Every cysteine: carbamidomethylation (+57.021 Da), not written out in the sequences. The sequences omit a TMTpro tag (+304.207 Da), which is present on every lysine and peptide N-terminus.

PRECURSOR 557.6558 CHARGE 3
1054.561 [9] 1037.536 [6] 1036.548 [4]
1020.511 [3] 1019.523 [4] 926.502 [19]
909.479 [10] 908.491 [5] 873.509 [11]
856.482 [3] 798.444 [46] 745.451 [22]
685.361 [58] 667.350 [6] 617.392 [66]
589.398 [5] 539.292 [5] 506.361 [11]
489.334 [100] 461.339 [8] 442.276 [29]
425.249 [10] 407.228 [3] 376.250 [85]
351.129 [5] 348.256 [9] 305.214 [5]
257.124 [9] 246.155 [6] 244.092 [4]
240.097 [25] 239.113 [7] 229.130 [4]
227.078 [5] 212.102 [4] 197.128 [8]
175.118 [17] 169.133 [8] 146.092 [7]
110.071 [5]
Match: AIQQQIENPVAR (firm)
Matched intensity: 88%
Cleavages seen: 9 of 11
Neutral mass: 1669.946 Da
Order taken from the database: E7-N8, P9-V10
Annotated peaks:
169.13: int PV-CO
175.12: y1
197.13: int PV
212.10: int NP
229.13: y2-NH3
244.09: int EN
246.16: y2
257.12: int QQ
305.21: tag ion
348.26: a1
376.25: b1
425.25: y4-NH3
442.28: y4
461.34: a2
489.33: b2
539.29: y5-NH3
589.40: a3
617.39: b3
667.35: y6-H2O
685.36: y6
745.45: b4
798.44: y7
856.48: b5-NH3
873.51: b5
908.49: y8-H2O
909.48: y8-NH3
926.50: y8
1036.55: y9-H2O
1037.54: y9-NH3
1054.56: y9

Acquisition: The peptides result from digestion with trypsin. Spectra were acquired on Orbitrap Exploris 480. Charge deconvolution was applied to those fragments whose charge was readable.